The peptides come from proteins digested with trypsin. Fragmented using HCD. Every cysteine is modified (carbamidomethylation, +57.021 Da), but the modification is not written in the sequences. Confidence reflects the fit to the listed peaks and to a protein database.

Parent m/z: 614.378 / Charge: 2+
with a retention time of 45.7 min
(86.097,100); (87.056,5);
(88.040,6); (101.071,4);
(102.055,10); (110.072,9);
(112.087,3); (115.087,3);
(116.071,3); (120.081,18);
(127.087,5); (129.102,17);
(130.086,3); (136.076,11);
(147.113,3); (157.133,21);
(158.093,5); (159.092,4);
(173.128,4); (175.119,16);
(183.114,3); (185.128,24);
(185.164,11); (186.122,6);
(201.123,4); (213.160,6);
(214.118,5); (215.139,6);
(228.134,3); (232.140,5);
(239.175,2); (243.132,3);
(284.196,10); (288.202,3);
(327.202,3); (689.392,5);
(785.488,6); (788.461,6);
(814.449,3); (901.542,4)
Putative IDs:
1. [+43.0058]-AIVIVTVKEGR: 75%
Measured neutral mass: 1226.741 Da
Ion assignments:
86.097  immonium L/I
87.056  a1
102.055  immonium E
112.087  immonium R-NH3
158.093  y1-NH3
173.128  internal-VT-CO
175.119  y1
183.114  internal-VT-H2O
185.164  internal-IV-CO
201.123  internal-VT
213.160  internal-IV
228.134  b2
232.140  y2
327.202  b3
689.392  y6
788.461  y7
901.542  y8